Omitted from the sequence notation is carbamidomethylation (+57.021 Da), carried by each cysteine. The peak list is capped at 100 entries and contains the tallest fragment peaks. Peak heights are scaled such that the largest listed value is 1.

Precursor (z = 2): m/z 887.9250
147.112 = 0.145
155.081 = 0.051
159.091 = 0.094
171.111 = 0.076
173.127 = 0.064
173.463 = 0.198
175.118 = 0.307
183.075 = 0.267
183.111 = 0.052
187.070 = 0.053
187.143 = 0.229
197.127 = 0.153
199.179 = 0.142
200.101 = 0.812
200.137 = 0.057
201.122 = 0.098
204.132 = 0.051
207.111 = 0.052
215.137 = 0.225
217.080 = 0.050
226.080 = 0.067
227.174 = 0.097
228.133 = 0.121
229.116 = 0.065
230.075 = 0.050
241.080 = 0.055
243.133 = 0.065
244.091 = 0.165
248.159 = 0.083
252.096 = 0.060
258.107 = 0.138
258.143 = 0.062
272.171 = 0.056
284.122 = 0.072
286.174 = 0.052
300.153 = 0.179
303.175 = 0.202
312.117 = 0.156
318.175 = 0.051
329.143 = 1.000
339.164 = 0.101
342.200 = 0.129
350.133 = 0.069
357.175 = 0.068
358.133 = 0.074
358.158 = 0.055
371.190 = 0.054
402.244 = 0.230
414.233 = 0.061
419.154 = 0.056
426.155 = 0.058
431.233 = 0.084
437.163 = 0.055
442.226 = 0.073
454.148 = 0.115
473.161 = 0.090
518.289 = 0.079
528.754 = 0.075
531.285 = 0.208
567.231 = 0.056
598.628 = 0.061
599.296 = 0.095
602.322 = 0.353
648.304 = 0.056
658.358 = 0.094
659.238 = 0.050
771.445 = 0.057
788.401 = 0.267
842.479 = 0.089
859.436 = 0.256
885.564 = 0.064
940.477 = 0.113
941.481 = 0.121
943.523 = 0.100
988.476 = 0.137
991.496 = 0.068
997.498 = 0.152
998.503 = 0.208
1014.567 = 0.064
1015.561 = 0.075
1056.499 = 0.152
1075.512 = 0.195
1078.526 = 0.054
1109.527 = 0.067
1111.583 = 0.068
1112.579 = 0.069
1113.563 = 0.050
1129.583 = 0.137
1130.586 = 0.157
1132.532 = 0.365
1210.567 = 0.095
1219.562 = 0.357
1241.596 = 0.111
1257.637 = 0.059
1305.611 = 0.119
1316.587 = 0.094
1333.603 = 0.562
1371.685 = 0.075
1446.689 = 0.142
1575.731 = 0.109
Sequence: AQEINSGSEAWAEVQR - 0.99
Mods: none
Molecular formula: C74H115N23O28
Matched intensity: 56%
Bond coverage: 14 of 15
Precursor neutral mass: 1773.835 Da
Fragment assignments: b3 (329.14), b2 (200.10), y12 (1333.60), y10 (1132.53), y11 (1219.56), y5 (602.32), y1 (175.12), b2-NH3 (183.08), y6 (788.40), y7 (859.44), y3 (402.24), EI-CO internal (215.14), y4 (531.29), y2 (303.18), y9 (1075.51), AEV internal (300.15), b3-NH3 (312.12), y13 (1446.69), QE internal (258.11), y8 (988.48), IN internal (228.13), y14 (1575.73), EIN-H2O internal (339.16), EV-CO internal (201.12), imm. W (159.09), y12-NH3 (1316.59), b4 (442.23), EIN internal (357.18), EI internal (243.13), EV internal (229.12), a4 (414.23), IN-CO internal (200.14), QEI internal (371.19), SE internal (217.08)

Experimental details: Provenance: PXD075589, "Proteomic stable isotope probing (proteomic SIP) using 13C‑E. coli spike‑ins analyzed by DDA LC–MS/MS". Cleavage enzyme: trypsin. Instrument: Orbitrap Fusion (fragmentation by HCD).